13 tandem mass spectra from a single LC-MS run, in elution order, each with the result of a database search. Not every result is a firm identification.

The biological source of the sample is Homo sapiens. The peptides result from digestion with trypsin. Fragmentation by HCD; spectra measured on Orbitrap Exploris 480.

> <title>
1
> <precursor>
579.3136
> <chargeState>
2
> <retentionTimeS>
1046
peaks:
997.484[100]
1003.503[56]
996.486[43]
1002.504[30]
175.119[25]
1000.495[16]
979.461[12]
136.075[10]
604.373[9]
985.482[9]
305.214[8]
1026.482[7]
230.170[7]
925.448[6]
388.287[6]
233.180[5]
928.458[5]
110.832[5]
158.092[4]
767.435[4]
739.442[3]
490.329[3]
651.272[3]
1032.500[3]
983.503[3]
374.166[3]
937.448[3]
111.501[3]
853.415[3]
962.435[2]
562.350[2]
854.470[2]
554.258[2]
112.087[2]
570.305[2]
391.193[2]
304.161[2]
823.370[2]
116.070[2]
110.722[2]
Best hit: K(tmtpro)GNYSER
Assignment confidence: 70%
Runners-up: (tmtpro)-KGNYSER (confidence 10%)
Fragment ions for the leading candidate: [(112.087, "imm. R-NH3"), (136.075, "imm. Y"), (158.092, "y1-NH3"), (175.119, "y1"), (304.161, "y2"), (305.214, "cleaved tag"), (374.166, "y3-NH3"), (391.193, "y3"), (490.329, "b2"), (554.258, "y4"), (570.305, "parent-H2O^2"), (604.373, "b3"), (651.272, "y5-NH3"), (739.442, "a4"), (767.435, "b4"), (854.470, "b5"), (983.503, "b6")]

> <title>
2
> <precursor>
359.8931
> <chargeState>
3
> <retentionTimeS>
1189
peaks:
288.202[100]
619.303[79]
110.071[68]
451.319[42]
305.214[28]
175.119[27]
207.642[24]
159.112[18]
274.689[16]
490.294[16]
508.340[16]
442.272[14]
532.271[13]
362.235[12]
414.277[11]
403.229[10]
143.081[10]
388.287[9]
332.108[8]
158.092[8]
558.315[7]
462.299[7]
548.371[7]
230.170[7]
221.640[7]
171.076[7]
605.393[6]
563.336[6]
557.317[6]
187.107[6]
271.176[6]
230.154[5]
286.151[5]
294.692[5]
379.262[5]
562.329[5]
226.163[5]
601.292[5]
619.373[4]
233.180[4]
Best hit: SRVVQGK(tmtpro)
Assignment confidence: 35%
Fragment ions: [(221.640, "b4^2"), (226.163, "y1^2"), (305.214, "cleaved tag"), (442.272, "b4"), (451.319, "y1"), (508.340, "y2"), (619.373, "y3-NH3")]

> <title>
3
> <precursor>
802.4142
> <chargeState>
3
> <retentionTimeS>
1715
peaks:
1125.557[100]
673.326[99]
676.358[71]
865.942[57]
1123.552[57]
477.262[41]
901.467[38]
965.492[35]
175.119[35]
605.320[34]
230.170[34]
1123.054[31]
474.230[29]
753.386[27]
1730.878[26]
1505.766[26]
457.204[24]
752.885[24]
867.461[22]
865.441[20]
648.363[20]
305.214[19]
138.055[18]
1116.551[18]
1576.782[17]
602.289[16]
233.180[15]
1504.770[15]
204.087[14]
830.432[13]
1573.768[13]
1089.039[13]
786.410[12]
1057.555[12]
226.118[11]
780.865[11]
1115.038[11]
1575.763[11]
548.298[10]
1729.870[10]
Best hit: (tmtpro)-GDAGAPGAP(ox)GGK(tmtpro)GDAGAP(ox)GER
Assignment confidence: 70%
Fragment ions: [(175.119, "y1"), (226.118, "int. GAP"), (305.214, "cleaved tag"), (457.204, "y4-NH3"), (474.230, "y4"), (477.262, "b2"), (548.298, "b3"), (602.289, "y6"), (605.320, "b4"), (648.363, "a5"), (673.326, "y7"), (676.358, "b5"), (752.885, "y13^2"), (753.386, "y13^2 M+1"), (830.432, "b7"), (865.441, "y16^2"), (901.467, "b8"), (1504.770, "y13"), (1505.766, "y13 M+1"), (1729.870, "y16")]

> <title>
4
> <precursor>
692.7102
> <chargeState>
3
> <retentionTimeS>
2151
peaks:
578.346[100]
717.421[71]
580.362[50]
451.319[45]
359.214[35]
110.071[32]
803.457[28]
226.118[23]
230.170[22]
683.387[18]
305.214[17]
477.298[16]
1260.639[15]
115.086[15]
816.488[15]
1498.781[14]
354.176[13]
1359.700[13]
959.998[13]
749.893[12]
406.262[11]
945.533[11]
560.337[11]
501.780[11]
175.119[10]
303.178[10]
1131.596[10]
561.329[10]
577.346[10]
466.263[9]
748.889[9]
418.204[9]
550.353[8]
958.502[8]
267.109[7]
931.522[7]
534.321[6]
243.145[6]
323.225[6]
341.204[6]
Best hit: (tmtpro)-TATPQQAQ(deam)EVHEK(tmtpro)
Assignment confidence: 99%
Elemental formula: C77[13C]14H148N20[15N]4O30
Mass error: -2.7 ppm
Bond coverage: 10 of 12
Species: Homo sapiens
Fragment ions: [(110.071, "imm. H"), (226.118, "int. PQ"), (267.109, "int. HE"), (305.214, "cleaved tag"), (354.176, "int. PQQ"), (359.214, "y3^2"), (406.262, "b1"), (451.319, "y1"), (477.298, "b2"), (550.353, "a3"), (560.337, "b3-H2O"), (578.346, "b3"), (580.362, "y2"), (717.421, "y3"), (748.889, "b11^2"), (749.893, "y10^2"), (803.457, "b5"), (816.488, "y4"), (931.522, "b6"), (945.533, "y5"), (1131.596, "b8"), (1260.639, "b9"), (1359.700, "b10"), (1498.781, "y10")]

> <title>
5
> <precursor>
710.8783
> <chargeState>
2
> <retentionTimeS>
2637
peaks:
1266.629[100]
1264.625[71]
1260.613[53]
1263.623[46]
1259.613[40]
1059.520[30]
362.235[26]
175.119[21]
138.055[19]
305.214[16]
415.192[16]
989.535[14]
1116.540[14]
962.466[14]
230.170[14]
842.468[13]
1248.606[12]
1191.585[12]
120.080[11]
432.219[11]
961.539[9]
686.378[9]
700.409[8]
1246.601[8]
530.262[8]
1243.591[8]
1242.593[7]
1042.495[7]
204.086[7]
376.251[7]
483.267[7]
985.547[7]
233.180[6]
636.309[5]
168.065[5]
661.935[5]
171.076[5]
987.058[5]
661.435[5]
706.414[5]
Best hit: (tmtpro)-GPP(ox)GGVGFP(ox)GSR
Assignment confidence: 70%
Fragment ions: [(120.080, "imm. F"), (175.119, "y1"), (305.214, "cleaved tag"), (362.235, "b1"), (415.192, "y4-NH3"), (432.219, "y4"), (530.262, "y11^2"), (636.309, "y6"), (686.378, "b5"), (842.468, "b7"), (961.539, "a8"), (962.466, "y10"), (989.535, "b8"), (1042.495, "y11-NH3"), (1059.520, "y11")]

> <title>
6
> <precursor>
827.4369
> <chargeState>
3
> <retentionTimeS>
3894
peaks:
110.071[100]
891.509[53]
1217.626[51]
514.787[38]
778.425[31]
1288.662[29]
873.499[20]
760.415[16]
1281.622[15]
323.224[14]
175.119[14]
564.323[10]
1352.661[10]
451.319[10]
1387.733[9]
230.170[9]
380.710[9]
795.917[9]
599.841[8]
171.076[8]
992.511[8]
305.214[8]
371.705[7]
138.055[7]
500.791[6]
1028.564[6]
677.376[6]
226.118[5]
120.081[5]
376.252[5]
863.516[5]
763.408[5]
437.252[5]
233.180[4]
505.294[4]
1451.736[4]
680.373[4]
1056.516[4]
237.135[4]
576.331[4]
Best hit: (tmtpro)-AEATTLHVAPQGTAM(ox)AVSTFR picked at isotope +1
Assignment confidence: 98%
Elemental formula: C101[13C]7H176N28[15N]2O34S
Bond coverage: 12 of 20
Species: Homo sapiens
Fragment ions: [(110.071, "imm. H"), (120.081, "imm. F"), (175.119, "y1"), (226.118, "int. PQ"), (237.135, "int. HV"), (305.214, "cleaved tag"), (376.252, "b1"), (505.294, "b2"), (514.787, "b7^2"), (564.323, "b8^2"), (576.331, "b3"), (599.841, "b9^2"), (677.376, "b4"), (680.373, "y6"), (760.415, "b5-H2O"), (763.408, "y7-CH4SO"), (778.425, "b5"), (863.516, "a6"), (873.499, "b6-H2O"), (891.509, "b6"), (992.511, "y10-CH4SO"), (1028.564, "b7"), (1056.516, "y10"), (1217.626, "y12-CH4SO"), (1281.622, "y12"), (1288.662, "y13-CH4SO"), (1352.661, "y13"), (1387.733, "y14-CH4SO"), (1451.736, "y14")]

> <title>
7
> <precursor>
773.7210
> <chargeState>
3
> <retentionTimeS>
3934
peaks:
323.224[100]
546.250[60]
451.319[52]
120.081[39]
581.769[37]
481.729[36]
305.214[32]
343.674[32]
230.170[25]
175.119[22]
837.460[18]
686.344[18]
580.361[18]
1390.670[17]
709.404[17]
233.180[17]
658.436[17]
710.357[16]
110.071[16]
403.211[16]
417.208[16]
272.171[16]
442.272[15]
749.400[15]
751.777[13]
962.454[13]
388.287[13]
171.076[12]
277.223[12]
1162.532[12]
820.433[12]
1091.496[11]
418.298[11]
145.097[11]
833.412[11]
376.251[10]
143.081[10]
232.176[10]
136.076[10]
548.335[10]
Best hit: (tmtpro)-HEDFEEAFTAQEEK(tmtpro) picked at isotope +1
Assignment confidence: 99%
Elemental formula: C90[13C]14H154N20[15N]4O35
Bond coverage: 10 of 13
Species: Homo sapiens
Fragment ions: [(110.071, "imm. H"), (120.081, "imm. F"), (305.214, "cleaved tag"), (343.674, "b3^2"), (417.208, "b4^2"), (442.272, "b1"), (451.319, "y1"), (481.729, "b5^2"), (546.250, "b6^2"), (580.361, "y2"), (581.769, "b7^2"), (686.344, "b3"), (709.404, "y3"), (820.433, "y4-NH3"), (833.412, "b4"), (837.460, "y4"), (962.454, "b5"), (1091.496, "b6"), (1162.532, "b7")]

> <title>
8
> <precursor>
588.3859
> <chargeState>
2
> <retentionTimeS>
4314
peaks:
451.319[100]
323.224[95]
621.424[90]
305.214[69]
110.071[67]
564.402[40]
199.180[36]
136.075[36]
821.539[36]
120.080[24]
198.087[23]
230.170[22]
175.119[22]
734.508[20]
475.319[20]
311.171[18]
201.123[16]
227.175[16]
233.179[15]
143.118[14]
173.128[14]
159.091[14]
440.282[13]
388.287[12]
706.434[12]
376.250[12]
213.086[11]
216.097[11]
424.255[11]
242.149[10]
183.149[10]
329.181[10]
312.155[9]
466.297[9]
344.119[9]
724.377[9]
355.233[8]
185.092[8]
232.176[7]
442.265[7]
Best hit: LLQSLGLK(tmtpro)
Assignment confidence: 99%
Elemental formula: C48[13C]7H99N11[15N]2O14
Mass error: -3.2 ppm
Bond coverage: 6 of 7
Species: Homo sapiens
Fragment ions: [(199.180, "a2"), (227.175, "b2"), (305.214, "cleaved tag"), (311.171, "int. LQS-H2O"), (329.181, "int. LQS"), (355.233, "b3"), (424.255, "b4-H2O"), (442.265, "b4"), (451.319, "y1"), (466.297, "y6-H2O^2"), (564.402, "y2"), (621.424, "y3"), (734.508, "y4"), (821.539, "y5")]

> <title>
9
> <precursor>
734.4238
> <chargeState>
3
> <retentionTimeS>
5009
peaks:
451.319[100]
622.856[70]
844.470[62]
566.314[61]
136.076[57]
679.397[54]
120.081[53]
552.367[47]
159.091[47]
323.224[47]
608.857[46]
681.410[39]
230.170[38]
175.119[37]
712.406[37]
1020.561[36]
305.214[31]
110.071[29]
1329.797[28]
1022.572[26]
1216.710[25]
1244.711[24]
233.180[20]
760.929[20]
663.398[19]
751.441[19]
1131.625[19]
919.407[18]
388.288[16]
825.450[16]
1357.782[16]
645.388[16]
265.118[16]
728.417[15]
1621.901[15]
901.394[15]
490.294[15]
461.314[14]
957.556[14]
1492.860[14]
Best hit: (tmtpro)-RP(ox)WNVASLIYETK(tmtpro)
Assignment confidence: 50%
Runners-up: (tmtpro)-RPW(ox)NVASLIYETK(tmtpro) (confidence 25%)
Fragment ions for the leading candidate: [(136.076, "imm. Y"), (159.091, "imm. W"), (305.214, "cleaved tag"), (451.319, "y1"), (461.314, "b1"), (552.367, "y2"), (566.314, "b7^2"), (622.856, "b8^2"), (663.398, "y3-H2O"), (679.397, "b9^2"), (681.410, "y3"), (712.406, "y10-H2O^2"), (728.417, "parent-H2O^3"), (760.929, "b10^2"), (825.450, "b11^2"), (844.470, "y4"), (957.556, "y5"), (1131.625, "b7"), (1216.710, "a8"), (1244.711, "b8"), (1329.797, "a9"), (1357.782, "b9")]

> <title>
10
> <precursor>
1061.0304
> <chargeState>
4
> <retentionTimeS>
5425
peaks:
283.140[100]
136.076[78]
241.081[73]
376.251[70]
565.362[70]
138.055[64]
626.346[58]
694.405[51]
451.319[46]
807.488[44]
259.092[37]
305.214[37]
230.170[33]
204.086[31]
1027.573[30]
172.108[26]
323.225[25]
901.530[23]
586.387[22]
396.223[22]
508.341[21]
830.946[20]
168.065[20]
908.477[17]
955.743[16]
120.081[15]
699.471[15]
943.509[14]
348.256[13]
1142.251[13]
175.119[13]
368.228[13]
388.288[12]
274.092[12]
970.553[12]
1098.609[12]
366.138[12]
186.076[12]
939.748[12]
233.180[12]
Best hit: (tmtpro)-APILSDSSC(cam)K(tmtpro)SAYP(ox)GQITSNMFC(cam)AGYLEGGK(tmtpro) picked at isotope +3
Assignment confidence: 45%
Runners-up: (tmtpro)-APILSDSSC(cam)K(tmtpro)SAYPGQITSN(deam)M(ox)FC(cam)AGYLEGGK(tmtpro) picked at isotope +2 (confidence 30%); (tmtpro)-APILSDSSC(cam)K(tmtpro)SAYPGQ(deam)ITSNM(ox)FC(cam)AGYLEGGK(tmtpro) picked at isotope +2 (confidence 5%); (tmtpro)-APILSDSSC(cam)K(tmtpro)SAYPGQITSNM(ox)FC(cam)AGYLEGGK(tmtpro) picked at isotope +3 (confidence 5%)
Species: Bos taurus
Fragment ions for the leading candidate: [(120.081, "imm. F"), (136.076, "imm. Y"), (305.214, "cleaved tag"), (348.256, "a1"), (376.251, "b1"), (451.319, "y1"), (508.341, "y2"), (565.362, "y3"), (586.387, "b3"), (694.405, "y4"), (699.471, "b4"), (807.488, "y5"), (901.530, "b6"), (970.553, "y6"), (1027.573, "y7"), (1098.609, "y8")]

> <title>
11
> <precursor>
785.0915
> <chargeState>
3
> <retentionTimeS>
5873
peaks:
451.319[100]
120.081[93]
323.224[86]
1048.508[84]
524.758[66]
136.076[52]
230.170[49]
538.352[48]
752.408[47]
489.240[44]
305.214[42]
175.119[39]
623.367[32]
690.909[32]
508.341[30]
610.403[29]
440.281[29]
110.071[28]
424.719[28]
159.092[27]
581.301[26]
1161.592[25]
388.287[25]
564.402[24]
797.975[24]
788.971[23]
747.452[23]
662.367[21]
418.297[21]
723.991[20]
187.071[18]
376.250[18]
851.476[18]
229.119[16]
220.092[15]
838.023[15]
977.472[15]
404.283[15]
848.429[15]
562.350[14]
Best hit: (tmtpro)-EEVGEEAIVELVEN(deam)GK(tmtpro)
Assignment confidence: 99%
Elemental formula: C90[13C]14H171N19[15N]4O37
Mass error: -1.3 ppm
Bond coverage: 10 of 15
Species: Homo sapiens
Fragment ions: [(305.214, "cleaved tag"), (451.319, "y1"), (508.341, "y2"), (623.367, "y3"), (662.367, "b3"), (752.408, "y4"), (848.429, "b5"), (851.476, "y5"), (977.472, "b6"), (1048.508, "b7"), (1161.592, "b8")]

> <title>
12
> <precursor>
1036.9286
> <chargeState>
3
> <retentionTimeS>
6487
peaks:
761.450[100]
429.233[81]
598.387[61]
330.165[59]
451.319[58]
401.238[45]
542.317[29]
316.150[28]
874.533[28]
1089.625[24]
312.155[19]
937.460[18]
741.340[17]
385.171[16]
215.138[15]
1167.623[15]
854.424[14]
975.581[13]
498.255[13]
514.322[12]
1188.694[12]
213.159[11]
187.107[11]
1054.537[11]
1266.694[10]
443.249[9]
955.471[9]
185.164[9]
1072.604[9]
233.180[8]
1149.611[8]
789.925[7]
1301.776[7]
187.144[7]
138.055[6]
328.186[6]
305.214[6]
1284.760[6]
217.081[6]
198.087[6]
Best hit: ITDVIPSEAINELTVLVLVNTIYFK(tmtpro)
Assignment confidence: 99%
Elemental formula: C139[13C]7H239N29[15N]2O42
Mass error: -1.8 ppm
Bond coverage: 12 of 24
Species: Homo sapiens
Fragment ions: [(185.164, "int. VI-CO"), (187.144, "a2"), (213.159, "int. VI"), (215.138, "b2"), (217.081, "int. TD"), (305.214, "cleaved tag"), (312.155, "b3-H2O"), (316.150, "int. TDV"), (328.186, "int. DVI"), (330.165, "b3"), (385.171, "int. PSEA"), (401.238, "a4"), (429.233, "b4"), (443.249, "int. ELTV"), (451.319, "y1"), (498.255, "int. PSEAI"), (514.322, "a5"), (542.317, "b5"), (598.387, "y2"), (761.450, "y3"), (874.533, "y4"), (975.581, "y5"), (1072.604, "y6-NH3"), (1089.625, "y6"), (1188.694, "y7"), (1284.760, "y8-NH3"), (1301.776, "y8")]

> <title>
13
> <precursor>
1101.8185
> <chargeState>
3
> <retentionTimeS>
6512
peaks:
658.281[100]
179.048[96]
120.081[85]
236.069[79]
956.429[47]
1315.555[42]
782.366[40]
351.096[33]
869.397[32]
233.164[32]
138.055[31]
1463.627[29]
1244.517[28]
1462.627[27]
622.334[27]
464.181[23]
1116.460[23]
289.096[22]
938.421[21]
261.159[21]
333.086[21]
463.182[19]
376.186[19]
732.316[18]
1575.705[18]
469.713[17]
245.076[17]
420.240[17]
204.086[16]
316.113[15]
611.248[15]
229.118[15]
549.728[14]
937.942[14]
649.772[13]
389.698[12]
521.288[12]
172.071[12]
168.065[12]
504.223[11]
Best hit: (tmtpro)-DTTC(cam)SSC(cam)QAFLANLDEFAEDIFLN(deam)GC(cam)
Assignment confidence: 65%
Runners-up: (tmtpro)-DTTC(cam)SSC(cam)QAFLANLEDFAEDIFLN(deam)GC(cam) (confidence 15%); (tmtpro)-DTTC(cam)SSC(cam)QAFLAN(deam)LDEFAEDIFLNGC(cam) (confidence 10%)
Fragment ions for the leading candidate: [(120.081, "imm. F"), (179.048, "y1"), (229.118, "int. LD"), (233.164, "int. FL-CO"), (236.069, "y2"), (245.076, "int. DE"), (261.159, "int. FL"), (289.096, "int. C(cam)Q"), (316.113, "int. AED"), (333.086, "y3-H2O"), (351.096, "y3"), (376.186, "int. DIF"), (420.240, "b1"), (463.182, "int. DEFA"), (464.181, "y4"), (521.288, "b2"), (611.248, "y5"), (622.334, "b3"), (782.366, "b4"), (869.397, "b5"), (938.421, "b6-H2O"), (956.429, "b6"), (1116.460, "b7"), (1244.517, "b8"), (1315.555, "b9"), (1462.627, "b10"), (1463.627, "b10 M+1"), (1575.705, "b11")]